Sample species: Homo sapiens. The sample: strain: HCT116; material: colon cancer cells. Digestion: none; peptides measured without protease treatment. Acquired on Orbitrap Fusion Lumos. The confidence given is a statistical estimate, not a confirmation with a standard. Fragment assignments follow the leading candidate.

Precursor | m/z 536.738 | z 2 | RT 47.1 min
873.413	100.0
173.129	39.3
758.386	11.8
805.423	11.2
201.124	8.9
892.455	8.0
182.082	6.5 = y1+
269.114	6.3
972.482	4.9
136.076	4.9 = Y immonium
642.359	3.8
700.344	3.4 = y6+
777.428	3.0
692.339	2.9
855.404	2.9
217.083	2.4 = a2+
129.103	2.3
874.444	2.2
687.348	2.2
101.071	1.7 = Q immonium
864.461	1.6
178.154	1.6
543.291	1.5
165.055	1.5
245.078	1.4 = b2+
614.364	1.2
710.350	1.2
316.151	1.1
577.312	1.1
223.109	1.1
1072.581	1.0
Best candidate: DEQPHIGNY (confidence 0.90)
Elemental formula: C46H65N13O17; Monoisotopic mass: 1071.4621 Da; Matched intensity: 8%; Cleavages seen: 3 of 8; Precursor neutral mass: 1071.461 Da; Residues whose order the peaks leave open: D1-E2, P4-N8
Likely interfering peptide: TVDARVYSY [z=2] - b2+ 201.12, y2+ 269.11, b3+ 316.15, b5+ 543.29, b6+ 642.36, y5+ 687.35, y6+ 758.39, b7+ 805.42, y7+ 873.41, b8+ 892.46, y8+ 972.48